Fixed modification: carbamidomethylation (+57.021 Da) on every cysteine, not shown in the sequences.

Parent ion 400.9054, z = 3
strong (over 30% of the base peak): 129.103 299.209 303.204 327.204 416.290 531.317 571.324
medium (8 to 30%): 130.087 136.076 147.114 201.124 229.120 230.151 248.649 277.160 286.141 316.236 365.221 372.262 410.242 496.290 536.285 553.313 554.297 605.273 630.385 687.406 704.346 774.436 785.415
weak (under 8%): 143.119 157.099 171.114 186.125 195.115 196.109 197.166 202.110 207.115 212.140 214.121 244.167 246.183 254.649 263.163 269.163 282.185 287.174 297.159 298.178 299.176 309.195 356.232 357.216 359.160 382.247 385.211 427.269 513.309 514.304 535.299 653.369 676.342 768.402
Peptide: KGLQSGVDIGVK
Probability correct: 99%
Monoisotopic mass: 1199.6874 Da
Identified fragments:
129.103 y1-H2O
130.087 y1-NH3
143.119 int GL-CO
147.114 y1
157.099 int GV
171.114 int GL
186.125 b2
201.124 int DI-CO
229.120 int DI
246.183 y2
248.649 b5-H2O²⁺
277.160 b6-H2O²⁺
282.185 b3-NH3
286.141 int DIG
299.209 b3
303.204 y3
359.160 int SGVD
385.211 int GVDI
410.242 b4-NH3
416.290 y4
427.269 b4
496.290 b5-H2O
513.309 y5-H2O
514.304 b5
531.317 y5
553.313 b6-H2O
554.297 b6-NH3
571.324 b6
630.385 y6
653.369 b7-NH3
687.406 y7
774.436 y8
785.415 b8

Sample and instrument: The biological material was derived from Homo sapiens. Ions fragmented via HCD.